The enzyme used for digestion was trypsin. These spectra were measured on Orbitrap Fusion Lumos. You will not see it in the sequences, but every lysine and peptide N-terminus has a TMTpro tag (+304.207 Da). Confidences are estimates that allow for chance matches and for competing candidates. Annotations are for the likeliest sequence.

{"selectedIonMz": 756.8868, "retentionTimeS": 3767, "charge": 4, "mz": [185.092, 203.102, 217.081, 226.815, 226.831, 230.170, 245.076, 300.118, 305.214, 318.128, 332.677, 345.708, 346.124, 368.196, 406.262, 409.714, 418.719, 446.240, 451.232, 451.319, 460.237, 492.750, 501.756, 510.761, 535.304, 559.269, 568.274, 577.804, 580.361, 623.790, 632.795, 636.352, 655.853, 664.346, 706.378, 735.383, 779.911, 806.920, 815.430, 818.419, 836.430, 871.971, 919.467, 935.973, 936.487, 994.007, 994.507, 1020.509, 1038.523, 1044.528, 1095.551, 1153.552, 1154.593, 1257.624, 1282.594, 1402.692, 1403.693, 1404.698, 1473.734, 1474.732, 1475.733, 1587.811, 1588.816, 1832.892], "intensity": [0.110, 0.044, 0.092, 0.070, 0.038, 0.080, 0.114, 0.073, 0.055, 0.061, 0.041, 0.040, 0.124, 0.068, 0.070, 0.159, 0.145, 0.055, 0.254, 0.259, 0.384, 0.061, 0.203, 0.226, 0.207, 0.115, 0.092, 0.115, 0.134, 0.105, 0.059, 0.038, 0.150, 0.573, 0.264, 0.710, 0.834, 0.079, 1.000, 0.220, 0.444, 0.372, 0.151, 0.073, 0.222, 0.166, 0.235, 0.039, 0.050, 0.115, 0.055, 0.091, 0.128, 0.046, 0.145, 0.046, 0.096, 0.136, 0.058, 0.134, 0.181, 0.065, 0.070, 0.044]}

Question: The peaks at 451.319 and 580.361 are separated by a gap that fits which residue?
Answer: The gap amounts to 129.042; the matching residue is glutamate (E) at residue mass 129.043.

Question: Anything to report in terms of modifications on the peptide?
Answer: Yes, this peptide carries deamidation on Q3.

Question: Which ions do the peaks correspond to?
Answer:
internal TT-H2O: 185.092
internal TT: 203.102
internal TD: 217.081
internal DE: 245.076
internal TTD-H2O: 300.118
whole tag: 305.214
internal TTD: 318.128
y3-H2O²⁺: 345.708
internal TDE: 346.124
b1: 406.262
y1: 451.319
b2: 535.304
y7²⁺: 577.804
y2: 580.361
a3: 636.352
y8²⁺: 655.853
b3: 664.346
y9²⁺: 706.378
b4: 735.383
y10²⁺: 779.911
y11-NH3²⁺: 806.920
y11²⁺: 815.430
b5-H2O: 818.419
b5: 836.430
y12²⁺: 871.971
b6-H2O: 919.467
b14²⁺: 935.973
y13²⁺: 936.487
y14²⁺: 994.007
y14²⁺+i: 994.507
b7-H2O: 1020.509
b7: 1038.523
y15²⁺: 1044.528
b8: 1153.552
y7: 1154.593
b9: 1282.594

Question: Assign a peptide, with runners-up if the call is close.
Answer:
1) TEQ(+0.98)ATTTDELAFTRPYGEQEK - 99%

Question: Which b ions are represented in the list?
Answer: b1, b2, b3, b4, b5, b7, b8, b9 and b14.

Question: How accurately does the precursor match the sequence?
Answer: Compared with the calculated m/z (756.8878), the error amounts to -1.3 ppm.

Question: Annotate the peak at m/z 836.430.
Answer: The peak at m/z 836.430 belongs to b5, i.e. the first 5 residues (TEQAT), charge 1+.

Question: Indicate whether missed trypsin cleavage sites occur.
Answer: None.